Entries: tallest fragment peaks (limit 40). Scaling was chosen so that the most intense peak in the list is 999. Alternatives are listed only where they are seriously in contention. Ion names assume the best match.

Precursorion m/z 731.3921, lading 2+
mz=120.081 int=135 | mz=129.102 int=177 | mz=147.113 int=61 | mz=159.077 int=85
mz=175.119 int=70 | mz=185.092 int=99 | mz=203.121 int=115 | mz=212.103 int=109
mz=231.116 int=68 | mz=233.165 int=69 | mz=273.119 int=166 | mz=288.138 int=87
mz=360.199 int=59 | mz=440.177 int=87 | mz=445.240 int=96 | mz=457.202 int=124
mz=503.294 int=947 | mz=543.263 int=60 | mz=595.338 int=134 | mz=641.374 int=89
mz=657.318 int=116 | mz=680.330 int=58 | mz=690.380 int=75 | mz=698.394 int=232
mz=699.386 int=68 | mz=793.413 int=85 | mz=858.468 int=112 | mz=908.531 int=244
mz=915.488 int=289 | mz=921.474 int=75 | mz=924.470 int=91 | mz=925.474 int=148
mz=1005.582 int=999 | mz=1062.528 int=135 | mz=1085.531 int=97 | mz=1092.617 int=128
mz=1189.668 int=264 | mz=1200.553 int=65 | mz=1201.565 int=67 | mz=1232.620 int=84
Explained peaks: 175.12: y1; 360.20: y3; 641.37: y6; 698.39: y7; 908.53: y9; 1005.58: y10; 503.29: y10++; 1092.62: y11; 1189.67: y12; 595.34: y12++; 159.08: b2; 273.12: b3; 457.20: b5; 440.18: b5-NH3; 185.09: internal PS; 212.10: internal NP
Possible peptides:
1) SANPSPPIGPALGQR: 0.99
Elemental formula: C63H104N20O20
Theoretical neutral mass: 1460.7736 Da
Intensity explained: 61%
Neutral mass: 1460.770 Da
Peptide ends: one end was not made by the enzyme
Order not shown by the fragments: S1-A2, P7-I8, P10-L12, G13-Q14

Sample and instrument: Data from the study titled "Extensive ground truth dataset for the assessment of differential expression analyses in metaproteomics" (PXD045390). For digestion, trypsin was used. Data were collected with HCD fragmentation on Orbitrap Exploris 480.